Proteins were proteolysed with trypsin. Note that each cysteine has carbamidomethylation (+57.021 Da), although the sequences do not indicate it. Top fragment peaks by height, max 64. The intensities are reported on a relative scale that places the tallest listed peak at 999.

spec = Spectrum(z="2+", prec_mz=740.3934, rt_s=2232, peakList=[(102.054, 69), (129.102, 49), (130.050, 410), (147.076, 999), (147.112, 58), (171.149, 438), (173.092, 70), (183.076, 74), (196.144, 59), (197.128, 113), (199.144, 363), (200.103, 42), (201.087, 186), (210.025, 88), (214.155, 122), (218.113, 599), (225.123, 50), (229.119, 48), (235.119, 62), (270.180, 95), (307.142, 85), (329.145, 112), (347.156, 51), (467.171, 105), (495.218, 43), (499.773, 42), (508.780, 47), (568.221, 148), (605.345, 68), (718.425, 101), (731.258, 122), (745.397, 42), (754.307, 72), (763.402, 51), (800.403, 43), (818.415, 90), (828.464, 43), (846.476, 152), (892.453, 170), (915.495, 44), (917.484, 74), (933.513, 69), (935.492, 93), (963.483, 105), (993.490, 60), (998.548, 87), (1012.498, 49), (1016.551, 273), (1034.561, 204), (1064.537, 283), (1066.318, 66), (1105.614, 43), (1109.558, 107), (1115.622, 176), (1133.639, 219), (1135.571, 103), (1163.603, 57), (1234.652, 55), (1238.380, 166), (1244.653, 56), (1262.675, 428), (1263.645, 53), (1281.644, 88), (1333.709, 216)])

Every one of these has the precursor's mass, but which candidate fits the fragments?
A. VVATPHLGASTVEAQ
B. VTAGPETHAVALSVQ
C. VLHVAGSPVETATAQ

A (VVATPHLGASTVEAQ). b and y ions matched: 16 for A, 4 for B and 4 for C.

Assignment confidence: confident
Assignments:
147.076  y1
218.113  y2
347.156  y3
1012.498  y10
1109.558  y11
1281.644  y13
199.144  b2
270.180  b3
605.345  b6
718.425  b7
846.476  b9
933.513  b10
1034.561  b11
1133.639  b12
1262.675  b13
1333.709  b14
130.050  y1-NH3
200.103  y2-H2O
201.087  y2-NH3
329.145  y3-H2O
828.464  b9-H2O
1016.551  b11-H2O
508.780  b11-H2O 2+
1115.622  b12-H2O
1244.653  b13-H2O
171.149  a2
173.092  int. AT
229.119  int. VE
235.119  int. PH
102.054  E immonium